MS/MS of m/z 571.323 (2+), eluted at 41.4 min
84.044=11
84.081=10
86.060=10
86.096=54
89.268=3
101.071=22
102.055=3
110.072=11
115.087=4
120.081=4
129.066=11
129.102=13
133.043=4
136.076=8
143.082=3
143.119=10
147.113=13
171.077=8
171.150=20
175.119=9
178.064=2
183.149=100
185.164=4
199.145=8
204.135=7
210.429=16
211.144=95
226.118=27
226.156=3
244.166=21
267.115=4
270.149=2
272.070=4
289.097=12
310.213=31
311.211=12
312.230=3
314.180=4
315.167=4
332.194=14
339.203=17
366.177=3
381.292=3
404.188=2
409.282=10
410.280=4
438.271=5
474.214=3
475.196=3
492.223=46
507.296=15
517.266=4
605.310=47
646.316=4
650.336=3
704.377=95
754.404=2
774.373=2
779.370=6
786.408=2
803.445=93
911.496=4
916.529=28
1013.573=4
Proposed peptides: {"GAPLVVIC(+57.02)QGK": "confident, 99%"}
Modified residues: carbamidomethylation on C8; Intensity explained: 82%; Backbone bonds with an ion: 9 of 10; Protein match: Dihydropyrimidinase-related protein 3 (DPYSL3, Q14195); Position in protein: 441-451; Species: Homo sapiens; Precursor neutral mass: 1140.631 Da; Order not shown by the fragments: G1-A2
Fragment matches: Imm-Q-NH3 at 84.044, Imm-K-NH3 at 84.081, Imm-L/I at 86.096, a2 at 101.071, b2 at 129.066, y1-H2O at 129.102, Imm-C(cam) at 133.043, y1 at 147.113, internal-VV-CO at 171.150, internal-PL-CO at 183.149, internal-VV at 199.145, y2 at 204.135, internal-PL at 211.144, b3 at 226.118, internal-C(+57.02)Q at 289.097, internal-PLV at 310.213, internal-LVV at 312.230, y3-H2O at 314.180, y3-NH3 at 315.167, y3 at 332.194, b4 at 339.203, internal-PLVV at 409.282, b5 at 438.271, y4-H2O at 474.214, y4-NH3 at 475.196, y4 at 492.223, y9^2+ at 507.296, y5 at 605.310, y6 at 704.377, y7 at 803.445, y8 at 916.529, y9 at 1013.573

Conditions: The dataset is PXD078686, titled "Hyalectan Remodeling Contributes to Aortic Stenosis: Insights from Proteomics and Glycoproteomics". The biological material was derived from Homo sapiens. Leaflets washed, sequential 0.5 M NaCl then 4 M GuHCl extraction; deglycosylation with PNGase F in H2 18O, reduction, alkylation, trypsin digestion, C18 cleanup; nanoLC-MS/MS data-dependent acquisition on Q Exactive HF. The sample: material: aortic valve leaflet; extract: 4 M guanidine hydrochloride extract (core matrisome), deglycosylated. The digest was prepared with trypsin. Mass spectrometer Q Exactive HF, fragmentation HCD.